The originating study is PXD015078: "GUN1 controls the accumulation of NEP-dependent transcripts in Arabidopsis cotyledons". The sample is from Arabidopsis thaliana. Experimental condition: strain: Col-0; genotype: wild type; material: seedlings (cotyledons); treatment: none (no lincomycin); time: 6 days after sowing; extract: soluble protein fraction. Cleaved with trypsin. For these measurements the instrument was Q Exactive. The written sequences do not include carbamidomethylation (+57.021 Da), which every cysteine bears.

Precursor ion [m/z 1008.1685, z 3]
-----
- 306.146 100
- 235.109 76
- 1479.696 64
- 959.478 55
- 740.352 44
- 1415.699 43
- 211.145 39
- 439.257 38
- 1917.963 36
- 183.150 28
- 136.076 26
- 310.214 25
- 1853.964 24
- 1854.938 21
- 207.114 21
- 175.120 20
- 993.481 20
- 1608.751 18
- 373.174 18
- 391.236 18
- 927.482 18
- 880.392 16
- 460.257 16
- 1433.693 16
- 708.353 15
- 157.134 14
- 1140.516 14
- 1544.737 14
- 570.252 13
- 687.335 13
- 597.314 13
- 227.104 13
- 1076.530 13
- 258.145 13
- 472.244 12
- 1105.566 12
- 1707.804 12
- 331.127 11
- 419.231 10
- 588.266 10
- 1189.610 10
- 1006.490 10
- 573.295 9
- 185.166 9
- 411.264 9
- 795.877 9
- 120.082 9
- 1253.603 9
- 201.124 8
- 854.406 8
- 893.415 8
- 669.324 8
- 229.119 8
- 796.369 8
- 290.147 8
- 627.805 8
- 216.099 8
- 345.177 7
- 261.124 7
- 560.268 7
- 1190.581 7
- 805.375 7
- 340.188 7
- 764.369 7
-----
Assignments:
175.120: y(1)
290.147: y(2)
460.257: y(4)
597.314: y(5)
708.353: y(6)
880.392: y(8)
993.481: y(9)
1140.516: y(10)
1253.603: y(11)
1479.696: y(13)
740.352: y(13)^2
1608.751: y(14)
1707.804: y(15)
854.406: y(15)^2
1917.963: y(17)
959.478: y(17)^2
235.109: b(2)
306.146: b(3)
419.231: b(4)
893.415: b(9)
1006.490: b(10)
1105.566: b(11)
1189.610: y(11)-64
1544.737: y(14)-64
795.877: y(14)-18^2
796.369: y(14)-17^2
927.482: y(17)-64^2
1415.699: b(27)-18^2
207.114: a(2)
391.236: a(4)
183.150: internal PI-28
201.124: internal IS
211.145: internal PI
216.099: internal SQ
227.104: internal EP
229.119: internal VE
258.145: internal SGL
310.214: internal LVP
331.127: internal SQD
340.188: internal PEI
373.174: internal DSGL
439.257: internal PIVE
136.076: imm Y
Proposed peptides:
- YAAISQDSGLVPIVEPEIM(ox)LDGE(-h2o)HGIDR 0.65
- YAAISQDSGLVPIVEPEIM(ox)LD(-h2o)GEHGIDR 0.25
Localization is not certain.
Observed mass: 3021.484 Da